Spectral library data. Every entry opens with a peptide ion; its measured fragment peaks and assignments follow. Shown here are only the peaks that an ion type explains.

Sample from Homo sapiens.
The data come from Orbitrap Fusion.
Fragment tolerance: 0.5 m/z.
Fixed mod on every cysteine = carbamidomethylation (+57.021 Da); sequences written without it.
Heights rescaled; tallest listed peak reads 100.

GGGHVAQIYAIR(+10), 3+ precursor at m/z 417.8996
645.40,15 "y5"
608.24,9 "b7 M+1"
607.29,25 "b7"
533.27,18 "y4 M+1"
532.28,76 "y4"
479.18,25 "b6"
408.17,29 "b5"
380.20,34 "y10³⁺ or a5"
370.22,11 "y3 M+1"
369.22,71 "y3"
309.11,27 "b4"
298.20,18 "y2"
281.13,20 "y2-NH3 or a4"
280.14,17 "y2-H2O"
185.08,58 "y1"
167.06,18 "y1-H2O"
155.04,12 "b4²⁺ or b3-NH3"
136.04,100 "imm Y"
Estimated probability: 99%

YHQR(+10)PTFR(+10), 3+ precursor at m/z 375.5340
678.36,6 "y5-H2O"
531.19,9 "y4 M+1"
530.22,40 "y4"
481.30,24 "y7²⁺"
472.30,9 "y7-H2O²⁺"
433.23,11 "y3"
412.63,42 "y6²⁺"
403.83,19 "y6-H2O²⁺"
348.77,12 "y5²⁺"
332.15,8 "y2"
321.24,34 "y7³⁺"
301.14,13 "b2"
273.04,8 "a2"
265.85,18 "y4²⁺"
185.12,30 "y1"
136.07,93 "imm Y"
120.05,31 "imm F"
110.16,100 "imm H"
Estimated probability: 99%

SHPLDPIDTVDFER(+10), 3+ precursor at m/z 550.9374
892.34,46 "y7 M+1"
891.37,100 "y7"
875.36,17 "b8"
874.32,16 "y7-H2O M+1"
873.32,29 "y7-H2O"
777.35,20 "y6 M+1"
776.34,45 "y6"
760.35,12 "b7"
676.38,14 "y5 M+1"
675.30,36 "y5"
647.26,54 "b6"
629.27,14 "b6-H2O"
577.20,28 "y4 M+1"
576.23,95 "y4"
533.26,12 "b5-H2O M+1"
532.25,35 "b5-H2O"
462.18,19 "y3 M+1"
461.22,80 "y3"
443.20,11 "y3-H2O"
435.26,15 "b4"
324.24,14 "b6²⁺"
225.05,94 "b2"
197.09,24 "a2"
185.11,69 "y1"
167.04,11 "y1-H2O"
Estimated probability: 99%